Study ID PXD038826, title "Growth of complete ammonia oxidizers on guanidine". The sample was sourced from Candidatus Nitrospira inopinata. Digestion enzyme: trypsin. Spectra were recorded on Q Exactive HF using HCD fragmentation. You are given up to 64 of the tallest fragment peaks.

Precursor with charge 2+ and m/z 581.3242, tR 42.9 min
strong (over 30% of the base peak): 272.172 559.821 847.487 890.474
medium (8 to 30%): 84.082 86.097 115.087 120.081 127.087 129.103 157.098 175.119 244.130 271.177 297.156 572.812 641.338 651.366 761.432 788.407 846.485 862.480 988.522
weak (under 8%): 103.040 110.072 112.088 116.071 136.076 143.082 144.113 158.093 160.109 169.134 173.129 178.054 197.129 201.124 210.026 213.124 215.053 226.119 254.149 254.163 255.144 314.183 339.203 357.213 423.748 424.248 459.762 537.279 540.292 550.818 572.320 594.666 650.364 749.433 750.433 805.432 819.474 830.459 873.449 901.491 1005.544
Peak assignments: 86.097 is immonium L/I, 112.088 is immonium R-NH3, 120.081 is immonium F, 129.103 is a1+, 157.098 is b1+, 158.093 is y1-NH3+, 173.129 is internal-SL-CO, 175.119 is y1+, 201.124 is internal-SL, 226.119 is b2-H2O+, 244.130 is b2+, 254.163 is y2-H2O+, 255.144 is y2-NH3+, 272.172 is y2+, 339.203 is b3-H2O+, 357.213 is b3+, 459.762 is y7++, 540.292 is y4-NH3+, 572.320 is precursor-H2O++, 572.812 is precursor-NH3++, 641.338 is y5-NH3+, 761.432 is b6+, 788.407 is y6-NH3+, 805.432 is y6+, 862.480 is a7+, 873.449 is b7-NH3+, 890.474 is b7+, 901.491 is y7-NH3+, 988.522 is y8-NH3+, 1005.544 is y8+
First choice: (carb)-LSLFTREPR - 0.90
Bonds covered: 6 of 8 | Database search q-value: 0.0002 | Order taken from the database: F4-R6